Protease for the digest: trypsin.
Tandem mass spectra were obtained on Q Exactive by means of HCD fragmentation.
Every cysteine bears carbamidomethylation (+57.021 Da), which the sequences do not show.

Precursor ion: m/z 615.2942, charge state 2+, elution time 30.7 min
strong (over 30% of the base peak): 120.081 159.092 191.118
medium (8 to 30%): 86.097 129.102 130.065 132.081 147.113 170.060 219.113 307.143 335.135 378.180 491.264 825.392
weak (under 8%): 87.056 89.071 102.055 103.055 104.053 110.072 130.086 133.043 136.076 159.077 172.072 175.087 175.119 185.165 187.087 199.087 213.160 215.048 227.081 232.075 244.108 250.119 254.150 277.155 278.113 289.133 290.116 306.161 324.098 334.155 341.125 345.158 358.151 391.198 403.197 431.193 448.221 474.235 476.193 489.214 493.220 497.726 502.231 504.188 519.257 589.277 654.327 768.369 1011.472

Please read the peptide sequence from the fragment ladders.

The precursor appears at m/z 615.2942 with charge 2+; its neutral mass is 1228.574 Da.

Reading from the C-terminal end, the y series starts at water plus a proton (19.018):
y1 147.113: +128.095 = K
y2 307.143: +160.030 = C(+57.02)
y3 378.180: +71.037 = A
y4 491.264: +113.084 = L/I
y5 654.327: +163.063 = Y
y6 768.369: +114.042 = N
y7 825.392: +57.023 = G
y8 1011.472: +186.080 = W
Taking the last y ion from MH+ leaves 218.11 = maybe A + F; order not shown

That gives [218.11]WGNYLACK; these steps do not settle the rest. L = Leu or Ile.

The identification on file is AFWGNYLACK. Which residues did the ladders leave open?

AF accounts for the 218.11 gap (calc. 218.106).
Whole peptide: calculated 1228.570 Da, measured 1228.574.

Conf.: 99%
Peak labels:
- L/I immonium, 86.097
- N immonium, 87.056
- F immonium, 120.081
- y1-18, 129.102
- y1-17, 130.086
- C(cam) immonium, 133.043
- Y immonium, 136.076
- y1, 147.113
- W immonium, 159.092
- int. GN, 172.072
- a2, 191.118
- b2, 219.113
- int. AC, 232.075
- int. WG, 244.108
- int. NY-28, 250.119
- int. YL, 277.155
- int. NY, 278.113
- y2-18, 289.133
- y2-17, 290.116
- int. FW-28, 306.161
- y2, 307.143
- int. FW, 334.155
- int. GNY, 335.135
- int. LAC, 345.158
- int. WGN, 358.151
- y3, 378.180
- int. NYL, 391.198
- int. GNYL, 448.221
- y4-17, 474.235
- y4, 491.264
- y8-17(2+), 497.726
- y5, 654.327
- y6, 768.369
- y7, 825.392
- y8, 1011.472